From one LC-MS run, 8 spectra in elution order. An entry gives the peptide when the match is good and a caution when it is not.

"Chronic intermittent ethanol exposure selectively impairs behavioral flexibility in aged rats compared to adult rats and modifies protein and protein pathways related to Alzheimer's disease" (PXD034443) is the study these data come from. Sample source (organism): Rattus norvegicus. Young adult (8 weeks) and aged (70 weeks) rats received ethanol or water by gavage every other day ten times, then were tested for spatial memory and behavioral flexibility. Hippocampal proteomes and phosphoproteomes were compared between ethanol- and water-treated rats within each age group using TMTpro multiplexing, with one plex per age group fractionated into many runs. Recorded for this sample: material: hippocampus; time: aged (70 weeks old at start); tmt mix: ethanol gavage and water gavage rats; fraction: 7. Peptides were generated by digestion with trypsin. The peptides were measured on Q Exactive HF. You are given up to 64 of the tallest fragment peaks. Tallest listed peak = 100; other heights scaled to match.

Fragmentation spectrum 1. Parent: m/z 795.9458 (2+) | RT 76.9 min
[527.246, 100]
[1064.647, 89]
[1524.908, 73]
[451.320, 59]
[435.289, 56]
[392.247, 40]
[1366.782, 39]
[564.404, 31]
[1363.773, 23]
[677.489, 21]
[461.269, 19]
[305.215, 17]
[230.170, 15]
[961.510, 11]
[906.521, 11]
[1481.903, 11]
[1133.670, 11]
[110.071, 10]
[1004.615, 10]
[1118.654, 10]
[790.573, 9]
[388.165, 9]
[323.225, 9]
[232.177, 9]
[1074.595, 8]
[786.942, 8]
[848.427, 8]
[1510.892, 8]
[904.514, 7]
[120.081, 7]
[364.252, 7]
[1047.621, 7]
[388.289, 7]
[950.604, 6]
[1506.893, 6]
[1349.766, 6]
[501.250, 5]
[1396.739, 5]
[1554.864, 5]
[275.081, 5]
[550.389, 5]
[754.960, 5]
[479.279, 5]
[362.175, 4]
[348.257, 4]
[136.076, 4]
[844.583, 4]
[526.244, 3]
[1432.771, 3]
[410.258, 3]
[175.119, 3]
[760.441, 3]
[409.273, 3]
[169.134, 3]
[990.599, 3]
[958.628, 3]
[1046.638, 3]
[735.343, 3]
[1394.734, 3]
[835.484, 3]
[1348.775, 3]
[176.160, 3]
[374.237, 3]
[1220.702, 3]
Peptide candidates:
  [+304.2071]-AC[+47.9847]NC[+57.0215]LLLK[+304.2071] - 90%
Molecular formula: C55[13C]14H121N13[15N]4O20S2 | Precursor mass error: +0.3 ppm | Measured neutral mass: 1589.877 Da
Labelled peaks:
[527.246, 100] b(2)
[1064.647, 89] y(6)
[1524.908, 73] unknown
[451.320, 59] y(1)
[435.289, 56] unknown
[392.247, 40] unknown
[1366.782, 39] unknown
[564.404, 31] y(2)
[1363.773, 23] unknown
[677.489, 21] y(3)
[461.269, 19] unknown
[305.215, 17] cleaved tag
[230.170, 15] unknown
[961.510, 11] unknown
[906.521, 11] unknown
[1481.903, 11] unknown
[1133.670, 11] unknown
[110.071, 10] unknown
[1004.615, 10] unknown
[1118.654, 10] unknown
[790.573, 9] y(4)
[388.165, 9] NC[+57.0215]L internal
[323.225, 9] unknown
[232.177, 9] unknown
[1074.595, 8] unknown
[786.942, 8] precursor-18^2+
[848.427, 8] unknown
[1510.892, 8] unknown
[904.514, 7] unknown
[120.081, 7] unknown
[364.252, 7] unknown
[1047.621, 7] y(6)-17
[388.289, 7] unknown
[950.604, 6] y(5)
[1506.893, 6] unknown
[1349.766, 6] unknown
[501.250, 5] NC[+57.0215]LL internal
[1396.739, 5] unknown
[1554.864, 5] unknown
[275.081, 5] unknown
[550.389, 5] unknown
[754.960, 5] unknown
[479.279, 5] unknown
[362.175, 4] unknown
[348.257, 4] a(1)
[136.076, 4] unknown
[844.583, 4] unknown
[526.244, 3] unknown
[1432.771, 3] unknown
[410.258, 3] unknown
[175.119, 3] unknown
[760.441, 3] unknown
[409.273, 3] unknown
[169.134, 3] unknown
[990.599, 3] unknown
[958.628, 3] unknown
[1046.638, 3] unknown
[735.343, 3] unknown
[1394.734, 3] unknown
[835.484, 3] unknown
[1348.775, 3] unknown
[176.160, 3] unknown
[374.237, 3] unknown
[1220.702, 3] unknown

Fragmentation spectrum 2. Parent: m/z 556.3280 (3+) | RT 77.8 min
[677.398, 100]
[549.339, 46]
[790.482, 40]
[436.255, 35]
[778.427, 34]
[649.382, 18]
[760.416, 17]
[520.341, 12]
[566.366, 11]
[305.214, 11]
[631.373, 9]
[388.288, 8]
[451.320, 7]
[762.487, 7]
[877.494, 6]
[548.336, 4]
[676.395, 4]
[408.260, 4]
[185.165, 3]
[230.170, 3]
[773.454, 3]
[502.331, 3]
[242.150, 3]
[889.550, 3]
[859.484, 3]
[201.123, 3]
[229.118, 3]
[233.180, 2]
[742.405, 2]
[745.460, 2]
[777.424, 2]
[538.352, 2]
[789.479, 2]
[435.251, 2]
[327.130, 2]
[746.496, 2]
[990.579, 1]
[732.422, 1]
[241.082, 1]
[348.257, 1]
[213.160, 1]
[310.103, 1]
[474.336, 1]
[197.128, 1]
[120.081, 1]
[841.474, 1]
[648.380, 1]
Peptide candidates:
  [+304.2071]-MLQLVEES[-18.0106]K[+304.2071] - 85%
Molecular formula: C62[13C]14H129N13[15N]4O21S | Precursor mass error: +0.1 ppm | Measured neutral mass: 1665.962 Da
Labelled peaks:
[677.398, 100] b(3)
[549.339, 46] b(2)
[790.482, 40] b(4)
[436.255, 35] b(1)
[778.427, 34] y(4)
[649.382, 18] y(3)
[760.416, 17] y(4)-18
[520.341, 12] y(2)
[566.366, 11] unknown
[305.214, 11] cleaved tag
[631.373, 9] y(3)-18
[388.288, 8] unknown
[451.320, 7] y(1)
[762.487, 7] a(4)
[877.494, 6] y(5)
[548.336, 4] unknown
[676.395, 4] unknown
[408.260, 4] a(1)
[185.165, 3] LV-28 internal
[230.170, 3] unknown
[773.454, 3] b(4)-17
[502.331, 3] y(2)-18
[242.150, 3] LQ internal
[889.550, 3] b(5)
[859.484, 3] y(5)-18
[201.123, 3] VE-28 internal
[229.118, 3] VE internal
[233.180, 2] unknown
[742.405, 2] unknown
[745.460, 2] unknown
[777.424, 2] unknown
[538.352, 2] unknown
[789.479, 2] unknown
[435.251, 2] unknown
[327.130, 2] unknown
[746.496, 2] unknown
[990.579, 1] y(6)
[732.422, 1] unknown
[241.082, 1] unknown
[348.257, 1] unknown
[213.160, 1] LV internal
[310.103, 1] unknown
[474.336, 1] unknown
[197.128, 1] unknown
[120.081, 1] unknown
[841.474, 1] unknown
[648.380, 1] unknown

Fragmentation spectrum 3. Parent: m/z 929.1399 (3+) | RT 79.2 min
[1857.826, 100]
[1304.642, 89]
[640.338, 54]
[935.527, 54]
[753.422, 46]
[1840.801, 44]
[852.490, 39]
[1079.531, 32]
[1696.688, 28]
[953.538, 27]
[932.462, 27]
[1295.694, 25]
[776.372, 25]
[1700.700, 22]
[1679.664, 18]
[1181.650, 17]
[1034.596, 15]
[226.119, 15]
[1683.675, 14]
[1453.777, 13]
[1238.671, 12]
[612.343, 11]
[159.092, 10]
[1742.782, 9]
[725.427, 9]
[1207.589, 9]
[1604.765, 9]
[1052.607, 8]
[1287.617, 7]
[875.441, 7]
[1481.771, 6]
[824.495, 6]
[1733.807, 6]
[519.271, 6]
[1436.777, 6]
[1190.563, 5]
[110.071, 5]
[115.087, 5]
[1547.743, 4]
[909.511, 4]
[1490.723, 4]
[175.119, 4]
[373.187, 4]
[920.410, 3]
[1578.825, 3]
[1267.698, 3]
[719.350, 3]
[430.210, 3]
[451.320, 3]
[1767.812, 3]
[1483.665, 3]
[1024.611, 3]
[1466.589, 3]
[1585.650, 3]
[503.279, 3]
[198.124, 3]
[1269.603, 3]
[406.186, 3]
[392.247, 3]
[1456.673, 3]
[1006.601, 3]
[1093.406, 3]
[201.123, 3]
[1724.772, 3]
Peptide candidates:
  [+304.2071]-TN[-17.0265]HLVTVEGGWPQFGVGAEIC[+57.0215]AR - 60%
Measured neutral mass: 2784.398 Da
Labelled peaks:
[1857.826, 100] unknown
[1304.642, 89] y(12)
[640.338, 54] b(3)
[935.527, 54] b(6)-18
[753.422, 46] b(4)
[1840.801, 44] unknown
[852.490, 39] b(5)
[1079.531, 32] y(10)
[1696.688, 28] unknown
[953.538, 27] b(6)
[932.462, 27] y(9)
[1295.694, 25] b(10)
[776.372, 25] y(7)
[1700.700, 22] unknown
[1679.664, 18] unknown
[1181.650, 17] b(8)
[1034.596, 15] b(7)-18
[226.119, 15] PQ internal
[1683.675, 14] unknown
[1453.777, 13] a(11)
[1238.671, 12] b(9)
[612.343, 11] a(3)
[159.092, 10] imm W
[1742.782, 9] unknown
[725.427, 9] a(4)
[1207.589, 9] y(11)
[1604.765, 9] y(15)
[1052.607, 8] b(7)
[1287.617, 7] y(12)-17
[875.441, 7] y(8)
[1481.771, 6] b(11)
[824.495, 6] a(5)
[1733.807, 6] y(16)
[519.271, 6] y(4)
[1436.777, 6] unknown
[1190.563, 5] unknown
[110.071, 5] imm H
[115.087, 5] unknown
[1547.743, 4] y(14)
[909.511, 4] unknown
[1490.723, 4] y(13)
[175.119, 4] y(1)
[373.187, 4] PQF internal
[920.410, 3] unknown
[1578.825, 3] b(12)
[1267.698, 3] a(10)
[719.350, 3] y(6)
[430.210, 3] PQFG internal
[451.320, 3] unknown
[1767.812, 3] unknown
[1483.665, 3] unknown
[1024.611, 3] a(7)
[1466.589, 3] unknown
[1585.650, 3] unknown
[503.279, 3] b(2)
[198.124, 3] PQ-28 internal
[1269.603, 3] unknown
[406.186, 3] y(3)
[392.247, 3] unknown
[1456.673, 3] unknown
[1006.601, 3] unknown
[1093.406, 3] unknown
[201.123, 3] VT internal
[1724.772, 3] unknown

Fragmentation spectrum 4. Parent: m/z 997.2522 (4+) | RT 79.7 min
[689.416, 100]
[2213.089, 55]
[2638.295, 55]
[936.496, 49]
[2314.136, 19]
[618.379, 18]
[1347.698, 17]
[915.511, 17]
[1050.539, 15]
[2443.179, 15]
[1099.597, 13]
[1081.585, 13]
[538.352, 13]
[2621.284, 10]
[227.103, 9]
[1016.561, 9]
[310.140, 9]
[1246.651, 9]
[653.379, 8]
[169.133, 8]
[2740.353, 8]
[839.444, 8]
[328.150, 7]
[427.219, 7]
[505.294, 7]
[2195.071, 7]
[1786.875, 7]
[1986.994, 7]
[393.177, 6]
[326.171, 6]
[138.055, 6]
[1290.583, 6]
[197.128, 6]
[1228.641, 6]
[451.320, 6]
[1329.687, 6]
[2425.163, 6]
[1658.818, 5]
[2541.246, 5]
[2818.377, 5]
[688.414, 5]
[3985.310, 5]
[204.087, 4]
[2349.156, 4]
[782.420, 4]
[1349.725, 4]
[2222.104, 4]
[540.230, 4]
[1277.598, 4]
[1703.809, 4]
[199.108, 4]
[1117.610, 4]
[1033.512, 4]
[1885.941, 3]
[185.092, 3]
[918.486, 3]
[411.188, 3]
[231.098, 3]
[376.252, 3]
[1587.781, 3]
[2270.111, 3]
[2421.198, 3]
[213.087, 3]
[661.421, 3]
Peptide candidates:
  [+304.2071]-AELAPETTETPVETPETVQATDLSVNPGEDSK[+304.2071] plus a sodium ion in place of a proton (+21.982 Da), site not determined - 90%
Measured neutral mass: 3984.980 Da
Labelled peaks:
[689.416, 100] b(4)
[2213.089, 55] y(18)
[2638.295, 55] unknown
[936.496, 49] y(6)
[2314.136, 19] y(19)
[618.379, 18] b(3)
[1347.698, 17] b(10)
[915.511, 17] b(6)
[1050.539, 15] y(7)
[2443.179, 15] y(20)
[1099.597, 13] b(8)-18
[1081.585, 13] unknown
[538.352, 13] y(2)
[2621.284, 10] y(22)-18
[227.103, 9] PE internal
[1016.561, 9] b(7)
[310.140, 9] PET-18 internal
[1246.651, 9] b(9)
[653.379, 8] y(3)
[169.133, 8] PV-28 internal
[2740.353, 8] y(23)
[839.444, 8] y(5)
[328.150, 7] PET internal
[427.219, 7] ETPV internal
[505.294, 7] b(2)
[2195.071, 7] y(18)-18
[1786.875, 7] y(14)
[1986.994, 7] y(16)
[393.177, 6] unknown
[326.171, 6] PVE internal
[138.055, 6] unknown
[1290.583, 6] unknown
[197.128, 6] PV internal
[1228.641, 6] b(9)-18
[451.320, 6] y(1)
[1329.687, 6] b(10)-18
[2425.163, 6] y(20)-18
[1658.818, 5] y(13)
[2541.246, 5] unknown
[2818.377, 5] unknown
[688.414, 5] unknown
[3985.310, 5] unknown
[204.087, 4] unknown
[2349.156, 4] unknown
[782.420, 4] y(4)
[1349.725, 4] y(10)
[2222.104, 4] unknown
[540.230, 4] unknown
[1277.598, 4] unknown
[1703.809, 4] unknown
[199.108, 4] TP internal
[1117.610, 4] b(8)
[1033.512, 4] y(7)-17
[1885.941, 3] y(15)
[185.092, 3] unknown
[918.486, 3] y(6)-18
[411.188, 3] unknown
[231.098, 3] ET internal
[376.252, 3] b(1)
[1587.781, 3] y(12)
[2270.111, 3] unknown
[2421.198, 3] unknown
[213.087, 3] ET-18 internal
[661.421, 3] a(4)

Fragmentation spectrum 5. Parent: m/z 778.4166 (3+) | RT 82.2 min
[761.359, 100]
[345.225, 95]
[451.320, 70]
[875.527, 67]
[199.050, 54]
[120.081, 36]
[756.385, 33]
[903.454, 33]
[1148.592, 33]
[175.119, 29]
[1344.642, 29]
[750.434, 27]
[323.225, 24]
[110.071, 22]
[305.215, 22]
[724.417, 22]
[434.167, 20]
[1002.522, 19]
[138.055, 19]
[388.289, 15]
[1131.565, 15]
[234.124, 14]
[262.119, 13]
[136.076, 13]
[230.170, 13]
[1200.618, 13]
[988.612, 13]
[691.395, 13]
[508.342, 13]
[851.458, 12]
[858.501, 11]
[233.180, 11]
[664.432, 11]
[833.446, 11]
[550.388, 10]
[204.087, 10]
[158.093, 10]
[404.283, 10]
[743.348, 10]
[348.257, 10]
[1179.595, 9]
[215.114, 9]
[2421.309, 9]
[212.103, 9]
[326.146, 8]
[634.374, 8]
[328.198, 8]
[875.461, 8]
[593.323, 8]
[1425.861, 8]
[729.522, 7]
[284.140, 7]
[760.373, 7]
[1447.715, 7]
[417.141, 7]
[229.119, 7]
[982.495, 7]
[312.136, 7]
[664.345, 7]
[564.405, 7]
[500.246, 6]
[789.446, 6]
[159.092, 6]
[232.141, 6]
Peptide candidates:
  [+304.2071]-VGW[+15.9949]STMQASLDLGTDK[+304.2071] - 35%
Measured neutral mass: 2332.228 Da
Labelled peaks:
[761.359, 100] unknown
[345.225, 95] unknown
[451.320, 70] y(1)
[875.527, 67] unknown
[199.050, 54] unknown
[120.081, 36] unknown
[756.385, 33] unknown
[903.454, 33] unknown
[1148.592, 33] unknown
[175.119, 29] unknown
[1344.642, 29] unknown
[750.434, 27] unknown
[323.225, 24] unknown
[110.071, 22] unknown
[305.215, 22] cleaved tag
[724.417, 22] y(4)
[434.167, 20] unknown
[1002.522, 19] unknown
[138.055, 19] unknown
[388.289, 15] unknown
[1131.565, 15] unknown
[234.124, 14] unknown
[262.119, 13] unknown
[136.076, 13] unknown
[230.170, 13] unknown
[1200.618, 13] unknown
[988.612, 13] unknown
[691.395, 13] unknown
[508.342, 13] unknown
[851.458, 12] b(5)
[858.501, 11] unknown
[233.180, 11] unknown
[664.432, 11] unknown
[833.446, 11] b(5)-18
[550.388, 10] unknown
[204.087, 10] unknown
[158.093, 10] unknown
[404.283, 10] b(1)
[743.348, 10] unknown
[348.257, 10] unknown
[1179.595, 9] unknown
[215.114, 9] unknown
[2421.309, 9] unknown
[212.103, 9] unknown
[326.146, 8] unknown
[634.374, 8] unknown
[328.198, 8] unknown
[875.461, 8] unknown
[593.323, 8] unknown
[1425.861, 8] unknown
[729.522, 7] unknown
[284.140, 7] unknown
[760.373, 7] unknown
[1447.715, 7] unknown
[417.141, 7] unknown
[229.119, 7] unknown
[982.495, 7] b(6)
[312.136, 7] unknown
[664.345, 7] unknown
[564.405, 7] unknown
[500.246, 6] unknown
[789.446, 6] unknown
[159.092, 6] imm W
[232.141, 6] unknown

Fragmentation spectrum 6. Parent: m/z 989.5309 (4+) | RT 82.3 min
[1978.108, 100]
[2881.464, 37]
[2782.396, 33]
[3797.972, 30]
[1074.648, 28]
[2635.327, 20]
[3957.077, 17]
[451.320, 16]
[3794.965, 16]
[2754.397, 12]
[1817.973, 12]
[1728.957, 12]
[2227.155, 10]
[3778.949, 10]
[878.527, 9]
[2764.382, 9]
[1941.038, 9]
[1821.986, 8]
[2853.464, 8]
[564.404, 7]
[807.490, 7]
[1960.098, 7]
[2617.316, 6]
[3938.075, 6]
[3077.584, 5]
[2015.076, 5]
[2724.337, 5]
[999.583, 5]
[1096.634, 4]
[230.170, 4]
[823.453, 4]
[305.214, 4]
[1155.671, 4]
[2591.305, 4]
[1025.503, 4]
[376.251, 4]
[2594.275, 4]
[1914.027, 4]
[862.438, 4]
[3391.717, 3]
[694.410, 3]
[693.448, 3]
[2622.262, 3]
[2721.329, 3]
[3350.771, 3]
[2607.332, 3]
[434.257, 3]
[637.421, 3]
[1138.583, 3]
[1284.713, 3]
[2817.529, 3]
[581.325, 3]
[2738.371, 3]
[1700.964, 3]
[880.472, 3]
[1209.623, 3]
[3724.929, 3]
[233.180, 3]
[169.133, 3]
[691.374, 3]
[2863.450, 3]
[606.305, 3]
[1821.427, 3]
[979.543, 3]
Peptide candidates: none found
Measured neutral mass: 3954.094 Da

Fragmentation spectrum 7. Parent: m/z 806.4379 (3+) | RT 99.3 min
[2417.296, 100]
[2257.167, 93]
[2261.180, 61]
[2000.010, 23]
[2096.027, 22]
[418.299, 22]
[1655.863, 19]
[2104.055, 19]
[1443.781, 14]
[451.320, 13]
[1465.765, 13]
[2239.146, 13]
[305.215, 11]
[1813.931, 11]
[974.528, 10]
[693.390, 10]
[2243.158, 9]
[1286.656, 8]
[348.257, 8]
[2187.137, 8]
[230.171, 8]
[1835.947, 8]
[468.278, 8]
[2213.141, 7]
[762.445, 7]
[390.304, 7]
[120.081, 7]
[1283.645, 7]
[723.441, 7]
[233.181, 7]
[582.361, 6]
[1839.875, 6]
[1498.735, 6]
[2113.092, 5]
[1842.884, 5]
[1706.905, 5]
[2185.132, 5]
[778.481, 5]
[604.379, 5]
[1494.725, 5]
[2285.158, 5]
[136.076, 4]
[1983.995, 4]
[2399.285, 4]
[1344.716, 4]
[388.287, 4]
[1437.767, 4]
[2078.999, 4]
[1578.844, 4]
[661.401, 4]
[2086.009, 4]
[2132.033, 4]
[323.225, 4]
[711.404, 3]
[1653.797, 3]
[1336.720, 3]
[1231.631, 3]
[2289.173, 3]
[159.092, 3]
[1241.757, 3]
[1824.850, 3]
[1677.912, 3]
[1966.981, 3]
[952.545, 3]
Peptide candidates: no confident match
Measured neutral mass: 2416.292 Da

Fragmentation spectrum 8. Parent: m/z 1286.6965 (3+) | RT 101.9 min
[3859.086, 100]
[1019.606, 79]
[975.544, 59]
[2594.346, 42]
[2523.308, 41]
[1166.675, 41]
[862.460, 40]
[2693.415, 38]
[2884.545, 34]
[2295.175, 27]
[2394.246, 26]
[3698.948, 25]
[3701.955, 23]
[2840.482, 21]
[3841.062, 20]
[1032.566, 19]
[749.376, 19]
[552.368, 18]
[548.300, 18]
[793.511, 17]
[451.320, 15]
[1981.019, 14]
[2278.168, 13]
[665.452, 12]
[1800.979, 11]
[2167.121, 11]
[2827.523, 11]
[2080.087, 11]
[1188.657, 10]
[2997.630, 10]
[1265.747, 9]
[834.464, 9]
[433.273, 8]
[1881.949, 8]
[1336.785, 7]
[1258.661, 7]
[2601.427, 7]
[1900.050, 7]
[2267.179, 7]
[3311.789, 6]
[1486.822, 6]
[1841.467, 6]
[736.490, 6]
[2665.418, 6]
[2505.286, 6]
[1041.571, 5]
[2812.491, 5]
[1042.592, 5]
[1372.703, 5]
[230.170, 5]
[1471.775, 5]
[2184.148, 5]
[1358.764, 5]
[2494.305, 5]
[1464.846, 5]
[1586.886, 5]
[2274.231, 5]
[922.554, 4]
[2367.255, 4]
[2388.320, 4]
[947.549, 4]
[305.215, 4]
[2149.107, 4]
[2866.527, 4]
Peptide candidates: unassigned
Measured neutral mass: 3857.068 Da